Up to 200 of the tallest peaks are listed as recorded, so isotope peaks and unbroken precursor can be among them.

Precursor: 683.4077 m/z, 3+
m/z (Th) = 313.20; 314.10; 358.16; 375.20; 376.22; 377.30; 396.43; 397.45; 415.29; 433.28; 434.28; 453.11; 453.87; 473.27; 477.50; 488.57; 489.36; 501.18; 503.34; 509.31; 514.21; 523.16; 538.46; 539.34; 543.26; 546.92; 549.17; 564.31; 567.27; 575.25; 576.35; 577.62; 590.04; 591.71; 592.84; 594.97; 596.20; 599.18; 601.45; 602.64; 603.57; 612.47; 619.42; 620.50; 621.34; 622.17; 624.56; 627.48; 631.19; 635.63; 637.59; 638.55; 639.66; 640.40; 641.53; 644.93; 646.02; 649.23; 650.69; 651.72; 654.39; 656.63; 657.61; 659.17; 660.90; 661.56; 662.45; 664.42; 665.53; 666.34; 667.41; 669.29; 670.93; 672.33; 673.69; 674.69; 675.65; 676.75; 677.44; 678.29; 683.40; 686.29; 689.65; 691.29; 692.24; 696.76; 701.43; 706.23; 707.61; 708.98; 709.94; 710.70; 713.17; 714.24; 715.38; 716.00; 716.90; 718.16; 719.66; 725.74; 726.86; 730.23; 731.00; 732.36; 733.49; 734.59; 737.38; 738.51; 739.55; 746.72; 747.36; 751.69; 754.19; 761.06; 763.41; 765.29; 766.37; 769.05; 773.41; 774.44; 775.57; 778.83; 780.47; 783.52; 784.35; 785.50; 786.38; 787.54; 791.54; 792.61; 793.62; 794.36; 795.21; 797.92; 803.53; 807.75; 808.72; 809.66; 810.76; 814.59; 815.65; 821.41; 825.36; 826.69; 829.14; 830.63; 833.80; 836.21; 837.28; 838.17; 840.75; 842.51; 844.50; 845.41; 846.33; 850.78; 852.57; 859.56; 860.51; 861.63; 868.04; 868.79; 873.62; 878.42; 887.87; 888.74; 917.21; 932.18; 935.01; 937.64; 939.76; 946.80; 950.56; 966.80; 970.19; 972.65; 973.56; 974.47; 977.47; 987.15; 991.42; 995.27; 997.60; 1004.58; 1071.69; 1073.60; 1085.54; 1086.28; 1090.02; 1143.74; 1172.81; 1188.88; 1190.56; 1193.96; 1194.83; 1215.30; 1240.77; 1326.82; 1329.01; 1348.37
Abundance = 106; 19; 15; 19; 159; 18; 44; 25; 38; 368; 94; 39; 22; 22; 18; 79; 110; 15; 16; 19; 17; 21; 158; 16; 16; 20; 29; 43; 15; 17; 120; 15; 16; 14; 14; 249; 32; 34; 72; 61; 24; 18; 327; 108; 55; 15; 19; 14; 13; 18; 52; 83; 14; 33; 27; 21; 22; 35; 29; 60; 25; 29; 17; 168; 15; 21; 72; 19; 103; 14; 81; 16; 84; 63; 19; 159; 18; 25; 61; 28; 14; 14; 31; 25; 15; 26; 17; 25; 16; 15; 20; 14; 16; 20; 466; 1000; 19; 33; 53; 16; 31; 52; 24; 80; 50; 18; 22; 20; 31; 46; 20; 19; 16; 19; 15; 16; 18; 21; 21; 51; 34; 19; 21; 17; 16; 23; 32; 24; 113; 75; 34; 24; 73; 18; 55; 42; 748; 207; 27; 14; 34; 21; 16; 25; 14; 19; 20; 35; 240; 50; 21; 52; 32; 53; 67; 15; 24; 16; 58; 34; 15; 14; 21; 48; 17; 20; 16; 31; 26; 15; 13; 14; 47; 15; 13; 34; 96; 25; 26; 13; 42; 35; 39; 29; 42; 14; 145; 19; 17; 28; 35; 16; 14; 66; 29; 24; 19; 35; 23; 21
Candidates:
1. (+229.16)-QAPNPAPVALQLWGK(+229.16) [0.99]
Modified residues: a TMT 6/10/11-plex tag on the N-terminus and a TMT 6/10/11-plex tag on K15 | Chemical formula: C90[13C]8H156N22[15N]2O23 | Precursor mass error: +1.4 ppm | Share of listed intensity explained: 31% | Backbone bonds with an ion: 10 of 14 | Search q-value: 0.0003 | Protein match: SH3 domain-binding protein 4 (SH3BP4, Q9P0V3) | Position in protein: 512-526 | Organism: Homo sapiens | Measured neutral mass: 2047.201 Da | Stretches of unproven order: Q1-N4, A6-P7
Ion assignments:
808.72	b13 2+
715.38	b12 2+
433.28	y2
619.42	y3
594.97	b10 2+
659.17	b11 2+
376.22	y1
538.46	b9 2+
620.50	y3 13C
973.56	y6
434.28	y2 13C
732.36	y4
860.51	y5
861.63	y5 13C
640.40	b4
1004.58	b8
1143.74	y8
974.47	y6 13C
737.38	b5
377.30	y1 13C

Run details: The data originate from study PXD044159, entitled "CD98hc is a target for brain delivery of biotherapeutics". The sample originates from Homo sapiens. The proteins underwent trypsin digestion. Mass spectrometer: Orbitrap Fusion. Fragmentation method: CID. Low-resolution MS/MS; allow 0.5 m/z on fragment masses.